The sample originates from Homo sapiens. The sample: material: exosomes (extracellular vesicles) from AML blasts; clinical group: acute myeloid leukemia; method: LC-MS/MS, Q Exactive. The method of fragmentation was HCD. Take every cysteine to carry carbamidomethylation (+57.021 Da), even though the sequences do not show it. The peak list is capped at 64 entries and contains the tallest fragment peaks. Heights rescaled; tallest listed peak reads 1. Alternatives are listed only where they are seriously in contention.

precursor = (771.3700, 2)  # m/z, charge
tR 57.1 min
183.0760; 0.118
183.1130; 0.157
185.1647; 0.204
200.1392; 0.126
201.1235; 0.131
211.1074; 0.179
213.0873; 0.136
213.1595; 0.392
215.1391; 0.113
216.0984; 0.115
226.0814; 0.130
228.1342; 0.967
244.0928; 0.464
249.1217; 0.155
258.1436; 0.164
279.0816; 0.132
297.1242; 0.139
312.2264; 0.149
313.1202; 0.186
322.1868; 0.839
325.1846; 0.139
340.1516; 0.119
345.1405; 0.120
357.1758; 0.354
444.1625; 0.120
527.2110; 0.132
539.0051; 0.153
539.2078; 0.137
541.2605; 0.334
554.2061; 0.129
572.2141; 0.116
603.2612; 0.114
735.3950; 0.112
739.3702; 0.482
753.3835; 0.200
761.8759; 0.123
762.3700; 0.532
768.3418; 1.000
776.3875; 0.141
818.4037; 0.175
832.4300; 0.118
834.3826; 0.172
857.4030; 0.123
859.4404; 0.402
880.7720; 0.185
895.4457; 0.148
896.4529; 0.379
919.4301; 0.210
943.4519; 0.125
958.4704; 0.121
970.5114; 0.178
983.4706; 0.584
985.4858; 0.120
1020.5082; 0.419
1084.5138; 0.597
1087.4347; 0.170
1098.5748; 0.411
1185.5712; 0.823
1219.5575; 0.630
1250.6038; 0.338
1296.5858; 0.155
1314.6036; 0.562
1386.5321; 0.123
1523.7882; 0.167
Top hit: INETTSKPVQMM[+15.9949]F, 60% or INETTSKPVQM[+15.9949]MF, 35%
Source protein: Serpin B10 (SERPINB10, P48595)
Species: Homo sapiens
Precursor neutral mass: 1540.725 Da
Peak labels, taking the likeliest candidate: 313.1202: y2 +M[+15.9949]F, 444.1625: y3 +M, 572.2141: y4 +Q, 768.3418: y6 +PV, 983.4706: y8 +SK, 1084.5138: y9 +T, 1185.5712: y10 +T, 1314.6036: y11 +E, 228.1342: b2 +IN, 357.1758: b3 +E, 970.5114: b9, 1098.5748: b10 +Q, 249.1217: y2-CH4SO, 554.2061: y4-H2O, 1250.6038: y11-CH4SO, 1296.5858: y11-H2O, 211.1074: b2-NH3, 340.1516: b3-NH3, 541.2605: b5-H2O, 200.1392: a2, 739.3702: p-CH4SO++, 762.3700: p-H2O++, 216.0984: NE-CO internal, 226.0814: NE-H2O internal, 244.0928: NE internal, 279.0816: MM[+15.9949] internal, 325.1846: PVQ internal, 345.1405: NET internal, 603.2612: PVQMM[+15.9949] internal